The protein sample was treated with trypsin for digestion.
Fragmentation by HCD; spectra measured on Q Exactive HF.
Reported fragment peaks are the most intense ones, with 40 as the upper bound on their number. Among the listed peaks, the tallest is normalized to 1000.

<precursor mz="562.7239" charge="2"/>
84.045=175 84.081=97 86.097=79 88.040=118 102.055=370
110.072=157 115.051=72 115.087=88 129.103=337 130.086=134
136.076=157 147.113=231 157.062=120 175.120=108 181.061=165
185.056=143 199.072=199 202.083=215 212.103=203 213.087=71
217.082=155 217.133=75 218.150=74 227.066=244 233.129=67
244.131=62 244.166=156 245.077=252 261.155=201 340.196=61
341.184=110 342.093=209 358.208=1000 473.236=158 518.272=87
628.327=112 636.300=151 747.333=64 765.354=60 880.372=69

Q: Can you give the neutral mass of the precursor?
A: Take the m/z, subtract 1.00728, multiply what remains by 2, and you get 1123.433 Da.

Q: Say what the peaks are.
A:
mz,ion
84.045,imm(E-H2O)
84.081,imm(K-NH3)
88.040,imm(D)
102.055,a1
129.103,y1-H2O
130.086,y1-NH3
136.076,imm(Y)
147.113,y1
212.103,int. PN
213.087,int. DP
217.082,a2
227.066,b2-H2O
244.131,y2-NH3
245.077,b2
261.155,y2
340.196,y3-H2O
341.184,y3-NH3
342.093,b3-H2O
358.208,y3
473.236,y4
636.300,y5
747.333,y6-H2O
880.372,y7

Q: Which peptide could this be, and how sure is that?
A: EDDEYDPNK
P(correct): 99%

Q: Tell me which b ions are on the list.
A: b2.